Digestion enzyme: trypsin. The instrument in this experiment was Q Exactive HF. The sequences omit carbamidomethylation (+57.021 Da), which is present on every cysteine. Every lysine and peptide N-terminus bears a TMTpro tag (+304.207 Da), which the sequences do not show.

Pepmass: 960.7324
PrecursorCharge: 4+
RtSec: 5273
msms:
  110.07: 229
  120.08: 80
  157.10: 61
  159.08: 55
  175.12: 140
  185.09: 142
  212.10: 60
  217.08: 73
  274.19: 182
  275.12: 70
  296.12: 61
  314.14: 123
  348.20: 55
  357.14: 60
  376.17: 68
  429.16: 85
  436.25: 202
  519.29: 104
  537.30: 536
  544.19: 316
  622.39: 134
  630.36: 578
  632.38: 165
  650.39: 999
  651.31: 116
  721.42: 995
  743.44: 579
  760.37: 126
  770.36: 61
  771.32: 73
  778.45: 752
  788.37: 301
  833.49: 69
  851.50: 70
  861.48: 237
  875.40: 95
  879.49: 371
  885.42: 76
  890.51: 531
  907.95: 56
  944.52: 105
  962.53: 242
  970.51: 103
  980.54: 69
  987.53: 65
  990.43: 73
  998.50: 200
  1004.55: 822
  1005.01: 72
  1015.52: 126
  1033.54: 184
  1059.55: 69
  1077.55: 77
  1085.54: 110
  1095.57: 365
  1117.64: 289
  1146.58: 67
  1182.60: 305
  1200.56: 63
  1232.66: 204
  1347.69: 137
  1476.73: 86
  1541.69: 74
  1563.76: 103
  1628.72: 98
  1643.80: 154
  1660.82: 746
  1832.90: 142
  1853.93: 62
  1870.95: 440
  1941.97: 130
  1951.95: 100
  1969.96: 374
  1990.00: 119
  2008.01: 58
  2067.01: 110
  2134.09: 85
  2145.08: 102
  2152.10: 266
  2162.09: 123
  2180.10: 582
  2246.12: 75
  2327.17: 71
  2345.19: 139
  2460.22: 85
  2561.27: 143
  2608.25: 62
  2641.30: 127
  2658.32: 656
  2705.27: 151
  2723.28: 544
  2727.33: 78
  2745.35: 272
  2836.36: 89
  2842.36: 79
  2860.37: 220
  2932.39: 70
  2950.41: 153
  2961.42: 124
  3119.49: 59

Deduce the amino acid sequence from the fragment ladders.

The 4+ precursor at m/z 960.7324 corresponds to a neutral mass of 3838.900 Da.

y ladder, starting at 19.018 for water plus a proton, read from the C-terminus:
y1 175.12: +156.10 = R
y2 274.19: +99.07 = V
y(n) 630.36: +356.17 = a gap that this step does not resolve
y(n) 743.44: +113.08 = L/I
y(n) 890.51: +147.07 = F
y(n) 1004.55: +114.04 = N
y(n) 1117.64: +113.09 = L/I
y(n) 1232.66: +115.02 = D
y(n) 1347.69: +115.03 = D
y(n) 1476.73: +129.04 = E
y(n) 1563.76: +87.03 = S
y(n) 1660.82: +97.06 = P
y(n) 1870.95: +210.13 = a mass that would fit L/I + P
y(n) 2008.01: +137.06 = H
y(n) 2145.08: +137.07 = H
y(n) 2246.12: +101.04 = T
y(n) 2345.19: +99.07 = V
y(n) 2460.22: +115.03 = D
y(n) 2561.27: +101.05 = T
y(n) 2658.32: +97.05 = P
y(n) 2745.35: +87.03 = S
y(n) 2860.37: +115.02 = D
y(n) 2961.42: +101.05 = T
y(n) 3119.49: +158.07 = a mass that would fit A + S, or G + T
Going from the last y ion to the whole peptide (MH+): 720.42 = a gap that this step does not resolve

b ions, from the N-terminus, starting at a proton (1.007):
b1 436.25: +435.24 = M with the terminal +304.21
b2 537.30: +101.05 = T
b3 650.39: +113.09 = L/I
b4 721.42: +71.03 = A
b5 778.45: +57.03 = G
b6 879.49: +101.04 = T
b7 980.54: +101.05 = T
b8 1095.57: +115.03 = D
b9 1182.60: +87.03 = S
b(n) 1832.90: +650.30 = a gap that this step does not resolve
b(n) 1969.96: +137.06 = H
b(n) 2067.01: +97.05 = P
b(n) 2180.10: +113.09 = L/I
b(n) 2608.25: +428.15 = a gap that this step does not resolve
b(n) 2723.28: +115.03 = D
b(n) 2836.36: +113.08 = L/I
b(n) 2950.41: +114.05 = N

Combined: MTLAGTTDSPTDVTHHPLPSEDDLNFL[gap 356.17]VR. These steps give only the mass of each gap. L = Leu or Ile.

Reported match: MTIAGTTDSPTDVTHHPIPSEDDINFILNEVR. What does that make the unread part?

LNE weighs 356.170, for the gap of 356.17.
Its calculated mass is 3838.901 Da, and the precursor gives 3838.900.

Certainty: 99%
Marked peaks: 110.07 immonium H | 120.08 immonium F | 157.10 int. SP-CO | 159.08 int. GT | 175.12 y1 | 185.09 int. SP | 217.08 int. TD | 274.19 y2 | 275.12 int. HH | 296.12 int. PTD-H2O | 314.14 int. PTD | 348.20 int. HPI | 376.17 int. THH | 429.16 int. PSED | 436.25 b1 | 519.29 b2-H2O | 537.30 b2 | 544.19 int. PSEDD | 622.39 a3 | 630.36 y5 | 632.38 b3-H2O | 650.39 b3 | 651.31 int. PTDVTH | 721.42 b4 | 743.44 y6 | 778.45 b5 | 851.50 a6 | 861.48 b6-H2O | 879.49 b6 | 890.51 y7 | 907.95 b15-H2O²⁺ | 962.53 b7-H2O | 980.54 b7 | 987.53 y8-NH3 | 1004.55 y8 | 1077.55 b8-H2O | 1095.57 b8 | 1117.64 y9 | 1182.60 b9 | 1232.66 y10 | 1347.69 y11 | 1476.73 y12 | 1563.76 y13 | 1643.80 y14-NH3 | 1660.82 y14 | 1832.90 b15 | 1853.93 y16-NH3 | 1870.95 y16 | 1941.97 a16 | 1951.95 b16-H2O | 1969.96 b16 | 1990.00 y17-H2O | 2008.01 y17 | 2067.01 b17 | 2145.08 y18 | 2152.10 a18 | 2162.09 b18-H2O | 2180.10 b18 | 2246.12 y19 | 2327.17 y20-H2O | 2345.19 y20 | 2460.22 y21 | 2561.27 y22 | 2608.25 b22 | 2641.30 y23-NH3 | 2658.32 y23 | 2705.27 b23-H2O | 2723.28 b23 | 2727.33 y24-H2O | 2745.35 y24 | 2836.36 b24 | 2842.36 y25-H2O | 2860.37 y25 | 2932.39 b25-H2O | 2950.41 b25 | 2961.42 y26 | 3119.49 y28